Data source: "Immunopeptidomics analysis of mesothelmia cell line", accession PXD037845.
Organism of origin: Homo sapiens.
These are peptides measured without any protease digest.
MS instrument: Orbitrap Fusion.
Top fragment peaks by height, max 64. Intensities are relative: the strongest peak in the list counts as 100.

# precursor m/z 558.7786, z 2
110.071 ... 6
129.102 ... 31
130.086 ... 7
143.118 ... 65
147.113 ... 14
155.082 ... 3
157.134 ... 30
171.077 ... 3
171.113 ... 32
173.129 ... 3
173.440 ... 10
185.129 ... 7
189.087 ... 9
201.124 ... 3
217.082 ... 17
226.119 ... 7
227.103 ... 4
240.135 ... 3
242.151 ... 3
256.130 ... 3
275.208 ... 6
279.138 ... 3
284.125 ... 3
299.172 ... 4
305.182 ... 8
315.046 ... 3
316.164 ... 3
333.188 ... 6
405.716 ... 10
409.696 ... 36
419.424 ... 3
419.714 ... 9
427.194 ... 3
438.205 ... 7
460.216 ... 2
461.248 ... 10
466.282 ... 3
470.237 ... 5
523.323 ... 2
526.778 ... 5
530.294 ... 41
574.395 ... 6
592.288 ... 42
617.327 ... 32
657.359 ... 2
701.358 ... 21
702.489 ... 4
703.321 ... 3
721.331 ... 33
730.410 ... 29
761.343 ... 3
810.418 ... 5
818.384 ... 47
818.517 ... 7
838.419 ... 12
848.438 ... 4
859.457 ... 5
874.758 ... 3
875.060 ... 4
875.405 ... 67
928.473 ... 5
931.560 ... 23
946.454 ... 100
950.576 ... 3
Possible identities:
1. AVAGPEMQTGR (secure)
PTMs: none
Chemical formula: C45H77N15O16S
Error: +3.0 ppm
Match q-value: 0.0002
Source protein: EGF-containing fibulin-like extracellular matrix protein 1 (EFEMP1, Q12805)
Location: 124-134
Protein's organism: Homo sapiens
Precursor neutral mass: 1115.543 Da
Order taken from the database: A1-V2, T9-R11
Assigned peaks:
110.071 ... 6 (n/a)
129.102 ... 31 (n/a)
130.086 ... 7 (n/a)
143.118 ... 65 (a2)
147.113 ... 14 (n/a)
155.082 ... 3 (int(GP))
157.134 ... 30 (n/a)
171.077 ... 3 (n/a)
171.113 ... 32 (b2)
173.129 ... 3 (n/a)
173.440 ... 10 (n/a)
185.129 ... 7 (n/a)
189.087 ... 9 (n/a)
201.124 ... 3 (n/a)
217.082 ... 17 (n/a)
226.119 ... 7 (int(AGP))
227.103 ... 4 (int(PE))
240.135 ... 3 (n/a)
242.151 ... 3 (b3)
256.130 ... 3 (n/a)
275.208 ... 6 (n/a)
279.138 ... 3 (n/a)
284.125 ... 3 (int(GPE))
299.172 ... 4 (b4)
305.182 ... 8 (n/a)
315.046 ... 3 (n/a)
316.164 ... 3 (y3-NH3)
333.188 ... 6 (y3)
405.716 ... 10 (n/a)
409.696 ... 36 (y7(2+))
419.424 ... 3 (n/a)
419.714 ... 9 (n/a)
427.194 ... 3 (n/a)
438.205 ... 7 (y8(2+))
460.216 ... 2 (n/a)
461.248 ... 10 (y4)
466.282 ... 3 (n/a)
470.237 ... 5 (n/a)
523.323 ... 2 (n/a)
526.778 ... 5 (n/a)
530.294 ... 41 (n/a)
574.395 ... 6 (n/a)
592.288 ... 42 (y5)
617.327 ... 32 (n/a)
657.359 ... 2 (n/a)
701.358 ... 21 (n/a)
702.489 ... 4 (n/a)
703.321 ... 3 (y6-H2O)
721.331 ... 33 (y6)
730.410 ... 29 (n/a)
761.343 ... 3 (n/a)
810.418 ... 5 (n/a)
818.384 ... 47 (y7)
818.517 ... 7 (n/a)
838.419 ... 12 (n/a)
848.438 ... 4 (n/a)
859.457 ... 5 (n/a)
874.758 ... 3 (n/a)
875.060 ... 4 (n/a)
875.405 ... 67 (y8)
928.473 ... 5 (n/a)
931.560 ... 23 (n/a)
946.454 ... 100 (n/a)
950.576 ... 3 (n/a)